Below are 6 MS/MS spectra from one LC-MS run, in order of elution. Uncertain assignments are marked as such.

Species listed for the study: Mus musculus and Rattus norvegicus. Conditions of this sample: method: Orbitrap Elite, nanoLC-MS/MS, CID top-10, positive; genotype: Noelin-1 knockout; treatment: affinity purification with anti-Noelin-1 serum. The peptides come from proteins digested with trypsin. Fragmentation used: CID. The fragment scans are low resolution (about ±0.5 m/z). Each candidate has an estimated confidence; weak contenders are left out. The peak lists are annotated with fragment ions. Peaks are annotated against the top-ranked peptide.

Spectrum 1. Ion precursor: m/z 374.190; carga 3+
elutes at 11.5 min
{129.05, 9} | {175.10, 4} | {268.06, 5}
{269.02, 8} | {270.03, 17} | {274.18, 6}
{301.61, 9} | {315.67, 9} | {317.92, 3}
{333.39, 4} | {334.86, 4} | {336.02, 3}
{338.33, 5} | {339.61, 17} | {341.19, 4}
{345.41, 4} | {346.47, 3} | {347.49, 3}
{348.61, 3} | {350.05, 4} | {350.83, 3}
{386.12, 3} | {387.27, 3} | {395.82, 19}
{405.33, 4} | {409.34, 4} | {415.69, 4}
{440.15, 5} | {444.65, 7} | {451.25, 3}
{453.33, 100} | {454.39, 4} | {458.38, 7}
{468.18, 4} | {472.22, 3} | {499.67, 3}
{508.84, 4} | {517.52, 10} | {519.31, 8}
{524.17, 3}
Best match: none found

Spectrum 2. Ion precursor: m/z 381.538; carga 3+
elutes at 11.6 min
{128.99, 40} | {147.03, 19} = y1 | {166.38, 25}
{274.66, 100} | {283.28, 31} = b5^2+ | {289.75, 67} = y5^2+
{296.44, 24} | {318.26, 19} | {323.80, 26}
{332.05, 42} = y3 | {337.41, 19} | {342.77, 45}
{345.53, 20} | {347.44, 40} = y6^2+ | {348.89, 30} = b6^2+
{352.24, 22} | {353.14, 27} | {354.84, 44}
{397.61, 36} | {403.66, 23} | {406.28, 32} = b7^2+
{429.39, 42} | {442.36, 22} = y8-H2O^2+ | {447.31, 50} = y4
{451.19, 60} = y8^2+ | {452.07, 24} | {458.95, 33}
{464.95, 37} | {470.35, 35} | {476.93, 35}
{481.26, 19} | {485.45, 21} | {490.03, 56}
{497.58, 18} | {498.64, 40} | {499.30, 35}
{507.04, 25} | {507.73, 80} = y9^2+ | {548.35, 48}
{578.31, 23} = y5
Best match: KIHADMDGKK
Probability correct: 0.99
Chemical formula: C48H83N15O15S

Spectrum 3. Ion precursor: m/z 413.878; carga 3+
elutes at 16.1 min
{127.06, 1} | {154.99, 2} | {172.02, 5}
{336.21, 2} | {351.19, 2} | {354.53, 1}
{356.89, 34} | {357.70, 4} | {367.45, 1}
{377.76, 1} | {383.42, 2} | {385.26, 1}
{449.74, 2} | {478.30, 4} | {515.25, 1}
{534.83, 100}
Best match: no confident match

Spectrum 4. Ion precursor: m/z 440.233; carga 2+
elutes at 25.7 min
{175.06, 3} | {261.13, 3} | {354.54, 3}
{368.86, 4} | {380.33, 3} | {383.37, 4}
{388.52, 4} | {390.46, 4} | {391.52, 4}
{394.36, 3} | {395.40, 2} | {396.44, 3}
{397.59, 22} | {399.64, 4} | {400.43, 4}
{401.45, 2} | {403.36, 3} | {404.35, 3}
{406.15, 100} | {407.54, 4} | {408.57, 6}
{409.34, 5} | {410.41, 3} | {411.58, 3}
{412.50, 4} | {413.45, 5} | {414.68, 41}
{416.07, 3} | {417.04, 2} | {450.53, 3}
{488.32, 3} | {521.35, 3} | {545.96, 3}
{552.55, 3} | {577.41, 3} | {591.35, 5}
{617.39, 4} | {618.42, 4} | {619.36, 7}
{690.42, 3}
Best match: unidentified

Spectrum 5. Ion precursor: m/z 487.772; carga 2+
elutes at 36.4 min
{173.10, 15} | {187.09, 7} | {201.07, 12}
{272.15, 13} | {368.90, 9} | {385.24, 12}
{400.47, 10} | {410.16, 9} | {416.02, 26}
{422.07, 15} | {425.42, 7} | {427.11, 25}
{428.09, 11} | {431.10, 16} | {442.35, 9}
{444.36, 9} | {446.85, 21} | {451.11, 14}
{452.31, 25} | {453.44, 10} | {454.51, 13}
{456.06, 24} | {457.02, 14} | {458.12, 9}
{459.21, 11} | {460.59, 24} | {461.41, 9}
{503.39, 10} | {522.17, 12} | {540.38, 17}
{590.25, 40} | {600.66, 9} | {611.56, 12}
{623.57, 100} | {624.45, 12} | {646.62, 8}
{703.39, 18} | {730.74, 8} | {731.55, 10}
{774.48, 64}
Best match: unknown

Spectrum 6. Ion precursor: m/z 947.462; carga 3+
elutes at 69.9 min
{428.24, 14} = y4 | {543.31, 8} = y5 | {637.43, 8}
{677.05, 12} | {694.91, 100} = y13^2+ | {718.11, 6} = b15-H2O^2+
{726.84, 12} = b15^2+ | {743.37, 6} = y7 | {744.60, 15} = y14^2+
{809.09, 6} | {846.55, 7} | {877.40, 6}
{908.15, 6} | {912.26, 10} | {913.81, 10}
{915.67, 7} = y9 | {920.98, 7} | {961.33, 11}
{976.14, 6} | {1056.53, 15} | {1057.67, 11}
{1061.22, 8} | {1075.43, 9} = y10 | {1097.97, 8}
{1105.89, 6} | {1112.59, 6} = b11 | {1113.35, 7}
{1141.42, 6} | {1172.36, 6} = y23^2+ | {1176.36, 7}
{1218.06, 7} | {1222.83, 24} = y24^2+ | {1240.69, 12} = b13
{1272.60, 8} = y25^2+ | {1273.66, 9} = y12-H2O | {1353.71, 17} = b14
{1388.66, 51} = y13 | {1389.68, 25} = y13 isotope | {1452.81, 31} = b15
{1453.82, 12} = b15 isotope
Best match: (-17.03)-QVSVTNDGSQLGALVPSEC(+57.02)GDLSDPALK
Probability correct: 0.99
Chemical formula: C119H194N32O46S